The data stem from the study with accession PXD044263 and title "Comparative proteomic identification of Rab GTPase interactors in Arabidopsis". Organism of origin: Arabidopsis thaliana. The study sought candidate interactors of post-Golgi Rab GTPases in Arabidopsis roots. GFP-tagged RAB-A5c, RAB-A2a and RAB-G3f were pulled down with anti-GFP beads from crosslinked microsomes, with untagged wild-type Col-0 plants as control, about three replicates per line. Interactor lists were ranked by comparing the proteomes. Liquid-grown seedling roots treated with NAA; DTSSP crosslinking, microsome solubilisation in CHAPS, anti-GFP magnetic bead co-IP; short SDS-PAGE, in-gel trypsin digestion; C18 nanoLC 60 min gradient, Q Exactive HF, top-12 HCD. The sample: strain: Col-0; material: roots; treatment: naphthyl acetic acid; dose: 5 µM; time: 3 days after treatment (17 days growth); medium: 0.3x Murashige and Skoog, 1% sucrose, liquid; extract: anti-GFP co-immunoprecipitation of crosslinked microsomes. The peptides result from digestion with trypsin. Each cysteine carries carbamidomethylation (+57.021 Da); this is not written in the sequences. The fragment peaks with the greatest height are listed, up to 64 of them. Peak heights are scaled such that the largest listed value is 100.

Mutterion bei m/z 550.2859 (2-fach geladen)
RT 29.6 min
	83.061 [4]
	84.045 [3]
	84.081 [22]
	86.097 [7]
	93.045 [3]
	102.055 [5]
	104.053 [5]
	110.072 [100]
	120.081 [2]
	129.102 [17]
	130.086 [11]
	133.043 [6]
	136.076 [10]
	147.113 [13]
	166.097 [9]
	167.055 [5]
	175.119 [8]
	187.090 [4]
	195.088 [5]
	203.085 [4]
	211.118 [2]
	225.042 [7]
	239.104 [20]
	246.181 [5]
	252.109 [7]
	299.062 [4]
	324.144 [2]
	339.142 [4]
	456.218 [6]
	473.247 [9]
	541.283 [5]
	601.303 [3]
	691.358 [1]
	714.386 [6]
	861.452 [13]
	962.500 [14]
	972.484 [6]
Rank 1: HTFLQPNSR - 0.99
Modified residues: none; Calculated monoisotopic mass: 1098.5570 Da; Precursor error: +0.2 ppm; Share of listed intensity explained: 50%; Cleavages seen: 6 of 8
Assigned peaks: 84.045 immonium Q-NH3; 86.097 immonium L/I; 110.072 immonium H; 120.081 immonium F; 175.119 y1; 211.118 a2; 456.218 y4-NH3; 473.247 y4; 541.283 precursor-H2O(2+); 601.303 y5; 714.386 y6; 861.452 y7; 962.500 y8